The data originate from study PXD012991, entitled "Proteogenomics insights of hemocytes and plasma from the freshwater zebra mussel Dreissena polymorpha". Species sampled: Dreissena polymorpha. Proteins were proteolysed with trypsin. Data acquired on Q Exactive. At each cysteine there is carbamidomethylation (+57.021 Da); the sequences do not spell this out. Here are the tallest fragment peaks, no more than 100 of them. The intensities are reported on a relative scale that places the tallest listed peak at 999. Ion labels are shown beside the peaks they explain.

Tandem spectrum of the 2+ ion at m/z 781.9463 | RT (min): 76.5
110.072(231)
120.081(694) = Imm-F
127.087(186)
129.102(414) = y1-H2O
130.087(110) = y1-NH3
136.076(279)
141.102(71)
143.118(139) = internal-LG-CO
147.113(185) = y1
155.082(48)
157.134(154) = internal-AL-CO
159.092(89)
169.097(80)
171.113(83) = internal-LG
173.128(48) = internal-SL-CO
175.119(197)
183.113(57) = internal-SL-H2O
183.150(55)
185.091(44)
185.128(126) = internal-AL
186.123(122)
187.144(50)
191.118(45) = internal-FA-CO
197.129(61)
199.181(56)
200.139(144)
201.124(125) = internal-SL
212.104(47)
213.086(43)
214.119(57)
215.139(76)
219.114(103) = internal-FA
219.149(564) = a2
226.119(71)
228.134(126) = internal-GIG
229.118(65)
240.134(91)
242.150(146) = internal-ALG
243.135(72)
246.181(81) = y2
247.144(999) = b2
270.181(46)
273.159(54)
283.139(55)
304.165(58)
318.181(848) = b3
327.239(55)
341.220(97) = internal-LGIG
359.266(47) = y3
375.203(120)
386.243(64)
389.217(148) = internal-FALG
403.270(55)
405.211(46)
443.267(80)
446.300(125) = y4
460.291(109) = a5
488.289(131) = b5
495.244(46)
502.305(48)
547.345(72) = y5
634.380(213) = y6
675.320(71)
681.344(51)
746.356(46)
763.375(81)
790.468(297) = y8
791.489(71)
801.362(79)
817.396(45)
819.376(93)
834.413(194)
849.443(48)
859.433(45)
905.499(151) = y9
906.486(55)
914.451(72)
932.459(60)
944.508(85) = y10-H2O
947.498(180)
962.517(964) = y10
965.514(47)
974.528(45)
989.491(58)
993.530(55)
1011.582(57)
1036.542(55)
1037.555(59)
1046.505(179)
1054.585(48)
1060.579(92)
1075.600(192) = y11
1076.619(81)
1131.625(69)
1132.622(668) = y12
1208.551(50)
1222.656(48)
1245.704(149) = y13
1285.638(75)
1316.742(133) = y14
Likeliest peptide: VFALGIGDGVSTSLVK - 0.99
Mods: none
Molecular formula: C71H119N17O22
Calculated monoisotopic mass: 1561.8716 Da
From protein: von Willebrand factor A domain-containing protein 5A-like (DPMN_108447, A0A9D4K8V2)